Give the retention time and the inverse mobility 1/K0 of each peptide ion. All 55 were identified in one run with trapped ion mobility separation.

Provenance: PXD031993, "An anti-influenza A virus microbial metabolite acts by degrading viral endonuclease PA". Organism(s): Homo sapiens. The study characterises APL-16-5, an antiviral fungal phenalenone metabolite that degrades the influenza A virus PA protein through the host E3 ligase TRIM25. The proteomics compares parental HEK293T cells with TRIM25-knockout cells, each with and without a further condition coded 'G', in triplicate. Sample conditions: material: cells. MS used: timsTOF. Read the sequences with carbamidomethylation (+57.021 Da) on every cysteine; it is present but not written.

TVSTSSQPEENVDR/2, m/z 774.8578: 10.2 min, 1/K0 1.012
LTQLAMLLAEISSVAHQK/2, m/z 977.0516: 87.8 min, 1/K0 1.309
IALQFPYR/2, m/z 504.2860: 53.3 min, 1/K0 0.837
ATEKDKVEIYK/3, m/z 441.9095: 9.1 min, 1/K0 0.803
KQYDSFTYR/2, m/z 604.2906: 17.2 min, 1/K0 0.919
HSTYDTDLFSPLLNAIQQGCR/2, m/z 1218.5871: 80.8 min, 1/K0 1.307
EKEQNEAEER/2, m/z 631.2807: 4.4 min, 1/K0 0.904
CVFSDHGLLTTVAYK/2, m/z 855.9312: 52.0 min, 1/K0 1.128
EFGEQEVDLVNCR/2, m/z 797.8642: 43.3 min, 1/K0 1.037
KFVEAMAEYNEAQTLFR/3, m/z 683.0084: 59.2 min, 1/K0 0.920
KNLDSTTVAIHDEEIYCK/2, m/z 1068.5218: 29.2 min, 1/K0 1.220
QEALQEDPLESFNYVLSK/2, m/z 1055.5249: 78.0 min, 1/K0 1.209
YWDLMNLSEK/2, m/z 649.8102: 64.7 min, 1/K0 0.957
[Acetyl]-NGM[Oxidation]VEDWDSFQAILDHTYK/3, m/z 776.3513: 71.7 min, 1/K0 0.990
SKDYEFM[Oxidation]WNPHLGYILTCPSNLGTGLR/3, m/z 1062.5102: 72.9 min, 1/K0 1.057
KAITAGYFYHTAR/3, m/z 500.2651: 22.2 min, 1/K0 0.836
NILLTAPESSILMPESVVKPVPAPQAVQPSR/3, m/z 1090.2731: 76.9 min, 1/K0 1.116
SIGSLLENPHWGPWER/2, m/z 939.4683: 67.6 min, 1/K0 1.168
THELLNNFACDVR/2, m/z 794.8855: 38.5 min, 1/K0 1.048
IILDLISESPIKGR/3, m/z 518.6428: 63.4 min, 1/K0 0.855
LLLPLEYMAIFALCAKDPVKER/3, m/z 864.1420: 89.4 min, 1/K0 1.062
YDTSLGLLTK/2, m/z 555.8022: 46.7 min, 1/K0 0.902
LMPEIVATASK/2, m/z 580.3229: 41.3 min, 1/K0 0.897
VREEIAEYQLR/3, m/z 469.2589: 26.7 min, 1/K0 0.789
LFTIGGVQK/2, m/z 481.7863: 39.9 min, 1/K0 0.833
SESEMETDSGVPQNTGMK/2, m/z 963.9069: 21.4 min, 1/K0 1.139
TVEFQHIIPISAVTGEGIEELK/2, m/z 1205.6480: 75.7 min, 1/K0 1.333
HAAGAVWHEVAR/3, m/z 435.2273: 14.4 min, 1/K0 0.781
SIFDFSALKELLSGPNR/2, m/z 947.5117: 87.9 min, 1/K0 1.215
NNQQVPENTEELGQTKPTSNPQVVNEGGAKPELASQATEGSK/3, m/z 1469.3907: 32.1 min, 1/K0 1.236
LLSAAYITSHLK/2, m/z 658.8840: 50.2 min, 1/K0 1.051
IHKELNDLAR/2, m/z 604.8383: 10.0 min, 1/K0 0.956
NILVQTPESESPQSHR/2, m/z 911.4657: 24.4 min, 1/K0 1.122
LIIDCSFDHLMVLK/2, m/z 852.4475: 73.6 min, 1/K0 1.149
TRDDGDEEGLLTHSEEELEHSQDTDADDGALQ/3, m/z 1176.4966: 49.1 min, 1/K0 1.097
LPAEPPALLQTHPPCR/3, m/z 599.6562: 43.4 min, 1/K0 0.956
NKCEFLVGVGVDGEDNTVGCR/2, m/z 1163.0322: 45.3 min, 1/K0 1.246
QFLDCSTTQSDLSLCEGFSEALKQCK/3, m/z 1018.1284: 66.3 min, 1/K0 1.093
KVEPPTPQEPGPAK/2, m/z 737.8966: 13.9 min, 1/K0 1.010
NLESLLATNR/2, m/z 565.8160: 47.3 min, 1/K0 0.908
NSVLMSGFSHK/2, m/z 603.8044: 27.2 min, 1/K0 0.940
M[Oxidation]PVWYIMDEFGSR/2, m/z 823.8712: 78.0 min, 1/K0 1.037
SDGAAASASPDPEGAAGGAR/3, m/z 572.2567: 34.2 min, 1/K0 0.820
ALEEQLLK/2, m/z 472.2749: 31.8 min, 1/K0 0.832
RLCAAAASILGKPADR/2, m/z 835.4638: 28.4 min, 1/K0 1.100
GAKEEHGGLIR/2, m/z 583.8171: 7.2 min, 1/K0 0.919
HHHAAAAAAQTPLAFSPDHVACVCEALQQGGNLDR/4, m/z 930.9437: 52.1 min, 1/K0 1.141
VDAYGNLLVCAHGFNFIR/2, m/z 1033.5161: 72.8 min, 1/K0 1.251
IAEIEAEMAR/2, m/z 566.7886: 31.5 min, 1/K0 0.909
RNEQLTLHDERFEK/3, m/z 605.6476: 15.4 min, 1/K0 0.900
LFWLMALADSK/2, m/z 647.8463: 85.9 min, 1/K0 0.968
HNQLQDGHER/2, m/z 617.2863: 6.3 min, 1/K0 0.909
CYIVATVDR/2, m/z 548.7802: 29.6 min, 1/K0 0.891
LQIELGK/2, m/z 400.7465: 33.7 min, 1/K0 0.780
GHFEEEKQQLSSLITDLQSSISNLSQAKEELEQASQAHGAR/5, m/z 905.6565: 84.0 min, 1/K0 1.055